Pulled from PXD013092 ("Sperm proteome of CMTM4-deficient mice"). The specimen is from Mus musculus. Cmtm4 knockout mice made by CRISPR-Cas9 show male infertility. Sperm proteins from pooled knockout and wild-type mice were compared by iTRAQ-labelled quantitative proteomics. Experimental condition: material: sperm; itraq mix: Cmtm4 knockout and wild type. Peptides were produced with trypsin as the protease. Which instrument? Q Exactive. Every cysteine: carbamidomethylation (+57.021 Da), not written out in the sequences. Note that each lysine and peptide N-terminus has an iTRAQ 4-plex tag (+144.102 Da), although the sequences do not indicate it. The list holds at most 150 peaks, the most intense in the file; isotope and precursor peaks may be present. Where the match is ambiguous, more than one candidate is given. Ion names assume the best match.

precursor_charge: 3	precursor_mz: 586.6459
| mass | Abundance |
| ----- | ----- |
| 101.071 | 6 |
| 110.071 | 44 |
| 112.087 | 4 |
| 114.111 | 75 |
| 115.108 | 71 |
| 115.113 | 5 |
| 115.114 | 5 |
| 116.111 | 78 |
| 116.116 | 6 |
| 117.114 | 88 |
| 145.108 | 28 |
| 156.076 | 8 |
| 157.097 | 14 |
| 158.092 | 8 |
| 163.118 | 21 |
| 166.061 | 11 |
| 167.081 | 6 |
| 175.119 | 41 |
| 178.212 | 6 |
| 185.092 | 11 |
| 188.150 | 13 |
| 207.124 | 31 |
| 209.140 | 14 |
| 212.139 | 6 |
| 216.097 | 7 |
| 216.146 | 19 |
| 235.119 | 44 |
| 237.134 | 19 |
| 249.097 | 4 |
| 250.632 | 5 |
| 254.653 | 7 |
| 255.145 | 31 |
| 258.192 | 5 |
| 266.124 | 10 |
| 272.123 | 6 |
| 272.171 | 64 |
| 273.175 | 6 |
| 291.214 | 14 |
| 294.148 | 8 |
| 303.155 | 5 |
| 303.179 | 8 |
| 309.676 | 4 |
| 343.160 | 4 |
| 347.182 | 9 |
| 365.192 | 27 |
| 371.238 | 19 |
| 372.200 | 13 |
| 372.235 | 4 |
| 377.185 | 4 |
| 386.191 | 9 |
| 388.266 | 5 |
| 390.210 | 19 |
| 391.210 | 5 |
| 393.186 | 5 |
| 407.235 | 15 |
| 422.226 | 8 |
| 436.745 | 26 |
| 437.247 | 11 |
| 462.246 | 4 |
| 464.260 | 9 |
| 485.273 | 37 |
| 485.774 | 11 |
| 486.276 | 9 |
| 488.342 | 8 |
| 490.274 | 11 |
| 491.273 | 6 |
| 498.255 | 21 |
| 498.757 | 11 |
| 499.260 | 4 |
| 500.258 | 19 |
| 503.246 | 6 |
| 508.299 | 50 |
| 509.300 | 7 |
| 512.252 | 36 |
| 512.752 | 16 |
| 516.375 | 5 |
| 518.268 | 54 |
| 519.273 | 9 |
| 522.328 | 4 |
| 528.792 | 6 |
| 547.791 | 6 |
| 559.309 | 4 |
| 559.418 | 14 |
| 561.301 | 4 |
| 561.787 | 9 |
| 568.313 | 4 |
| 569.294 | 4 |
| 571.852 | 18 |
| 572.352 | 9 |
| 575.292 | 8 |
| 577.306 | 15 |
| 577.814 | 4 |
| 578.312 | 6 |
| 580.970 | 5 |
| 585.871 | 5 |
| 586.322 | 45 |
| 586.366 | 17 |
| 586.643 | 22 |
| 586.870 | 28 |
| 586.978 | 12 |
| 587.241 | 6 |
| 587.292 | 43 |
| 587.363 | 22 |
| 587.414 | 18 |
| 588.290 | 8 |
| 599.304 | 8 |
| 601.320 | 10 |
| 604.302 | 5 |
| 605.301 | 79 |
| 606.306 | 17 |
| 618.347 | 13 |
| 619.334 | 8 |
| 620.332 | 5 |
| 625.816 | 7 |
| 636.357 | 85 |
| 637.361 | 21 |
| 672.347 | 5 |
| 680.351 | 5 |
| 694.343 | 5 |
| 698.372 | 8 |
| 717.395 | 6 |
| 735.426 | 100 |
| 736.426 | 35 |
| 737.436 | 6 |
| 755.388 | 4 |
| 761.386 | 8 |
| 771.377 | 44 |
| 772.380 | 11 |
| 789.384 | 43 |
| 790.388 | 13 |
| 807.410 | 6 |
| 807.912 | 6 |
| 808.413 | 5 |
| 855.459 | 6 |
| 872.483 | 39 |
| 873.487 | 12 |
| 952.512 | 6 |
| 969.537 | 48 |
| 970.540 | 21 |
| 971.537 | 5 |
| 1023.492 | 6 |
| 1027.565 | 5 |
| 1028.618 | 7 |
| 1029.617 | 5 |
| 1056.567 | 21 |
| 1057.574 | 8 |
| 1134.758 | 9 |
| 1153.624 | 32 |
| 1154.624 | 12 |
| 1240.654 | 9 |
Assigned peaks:
* 175.12 = y1
* 272.17 = y2
* 371.24 = y3
* 508.30 = y4
* 254.65 = y4²⁺
* 636.36 = y5
* 735.43 = y6
* 872.48 = y7
* 436.75 = y7²⁺
* 969.54 = y8
* 485.27 = y8²⁺
* 1056.57 = y9
* 528.79 = y9²⁺
* 1153.62 = y10
* 1240.65 = y11
* 216.15 = b1
* 303.18 = b2
* 390.21 = b3
* 518.27 = b4
* 605.30 = b5
* 789.38 = b7
* 1023.49 = b9
* 512.25 = b9²⁺
* 561.79 = b10²⁺
* 625.82 = b11²⁺
* 694.34 = b12²⁺
* 158.09 = y1-NH3
* 255.15 = y2-NH3
* 619.33 = y5-NH3
* 855.46 = y7-NH3
* 952.51 = y8-NH3
* 568.31 = y10-H2O²⁺
* 372.20 = b3-H2O
* 500.26 = b4-H2O
* 771.38 = b7-H2O
* 503.25 = b9-H2O²⁺
* 188.15 = a1
* 490.27 = a4
* 577.31 = a5
* 761.39 = a7
* 580.97 = prec-NH3³⁺
* 586.64 = prec³⁺
* 157.10 = internal SP-CO
* 167.08 = internal SP-H2O
* 185.09 = internal SP
* 207.12 = internal PH-CO
* 209.14 = internal HV-CO
* 216.10 = internal SQ
* 235.12 = internal PH
* 237.13 = internal HV
* 266.12 = internal QH
* 272.12 = internal SPS
* 365.19 = internal HVQ
* 462.25 = internal PHVQ
* 464.26 = internal VQHV
* 599.30 = internal PHVQH
* 698.37 = internal PHVQHV
* 101.07 = imm(Q)
* 110.07 = imm(H)
* 112.09 = imm(R-NH3)
* 145.11 = tag ion
* 114.11 = reporter ion
* 115.11 = reporter ion
* 115.11 = reporter ion
* 115.11 = reporter ion
* 116.11 = reporter ion
* 116.12 = reporter ion
* 117.11 = reporter ion
* 273.18 = y2 iso1
* 391.21 = b3 iso1
* 437.25 = y7²⁺ iso1
* 485.77 = y8²⁺ iso1
* 486.28 = y8²⁺ iso2
* 491.27 = a4 iso1
* 509.30 = y4 iso1
* 512.75 = b9²⁺ iso1
* 519.27 = b4 iso1
* 578.31 = a5 iso1
* 586.98 = prec³⁺ iso1
* 606.31 = b5 iso1
* 620.33 = y5-NH3 iso1
* 637.36 = y5 iso1
* 736.43 = y6 iso1
* 737.44 = y6 iso2
* 772.38 = b7-H2O iso1
* 790.39 = b7 iso1
* 873.49 = y7 iso1
* 970.54 = y8 iso1
* 971.54 = y8 iso2
* 1057.57 = y9 iso1
* 1154.62 = y10 iso1
Sequence: ASSQSPSPHVQHVPR
Certainty: 99%
Next best: none
Modifications: only the fixed ones | Formula: C72[13C]3H120N25[15N]O23 | Precursor mass error: +3.9 ppm | Matched intensity: 78% | Backbone bonds with an ion: 14 of 14 | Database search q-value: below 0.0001 | Source protein: Alpha-N-acetylgalactosaminide alpha-2,6-sialyltransferase 2 (St6galnac2, C0J8I2) | Species: Mus musculus | Residues the ladder does not order: none